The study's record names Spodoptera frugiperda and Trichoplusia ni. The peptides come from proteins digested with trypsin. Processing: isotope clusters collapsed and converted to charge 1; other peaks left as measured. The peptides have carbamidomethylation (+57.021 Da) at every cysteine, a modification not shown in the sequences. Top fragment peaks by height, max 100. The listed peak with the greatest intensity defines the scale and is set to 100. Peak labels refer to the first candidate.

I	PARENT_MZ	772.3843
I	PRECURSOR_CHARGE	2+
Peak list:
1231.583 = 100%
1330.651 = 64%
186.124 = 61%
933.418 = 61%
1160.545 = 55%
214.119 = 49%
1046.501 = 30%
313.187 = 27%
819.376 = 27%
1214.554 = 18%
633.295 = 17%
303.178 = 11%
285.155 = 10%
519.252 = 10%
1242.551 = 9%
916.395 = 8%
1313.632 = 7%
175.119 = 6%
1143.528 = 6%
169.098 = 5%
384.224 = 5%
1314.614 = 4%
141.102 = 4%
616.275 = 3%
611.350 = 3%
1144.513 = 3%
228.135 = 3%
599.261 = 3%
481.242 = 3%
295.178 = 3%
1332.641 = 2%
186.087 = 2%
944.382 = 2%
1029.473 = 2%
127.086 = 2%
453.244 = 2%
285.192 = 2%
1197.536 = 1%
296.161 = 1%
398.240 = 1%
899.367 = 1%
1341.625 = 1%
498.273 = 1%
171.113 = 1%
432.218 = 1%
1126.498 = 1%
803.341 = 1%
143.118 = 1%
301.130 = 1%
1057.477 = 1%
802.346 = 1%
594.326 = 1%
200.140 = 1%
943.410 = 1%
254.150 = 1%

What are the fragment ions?
y1 (175.119), y2 (303.178), y3 (432.218), y4 (519.252), y5 (633.295), y6 (819.376), y7 (933.418), y8 (1046.501), y9 (1160.545), y10 (1231.583), y11 (1330.651), b2 (214.119), b3 (313.187), b4 (384.224), b6 (611.350), y5-NH3 (616.275), y6-NH3 (802.346), y7-NH3 (916.395), y8-NH3 (1029.473), y9-NH3 (1143.528), y10-NH3 (1214.554), y11-NH3 (1313.632), b3-H2O (295.178), b3-NH3 (296.161), b5-NH3 (481.242), b6-NH3 (594.326), a2 (186.124), a3 (285.192), int. VA-CO (143.118), int. VA (171.113), int. AN (186.087), int. NL-CO (200.140), int. NL (228.135), int. VAN (285.155), int. NW (301.130), int. VANL (398.240)

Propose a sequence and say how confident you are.
- NVVANLNWNSEQR (confident)

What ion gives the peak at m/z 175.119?
Peak at m/z 175.119, assigned y1: the last residue (R), charge 1+.

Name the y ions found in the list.
y1, y2, y3, y4, y5, y6, y7, y8, y9, y10 and y11.

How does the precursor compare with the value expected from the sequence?
From the calculated m/z, 772.3842, an error of +0.1 ppm follows.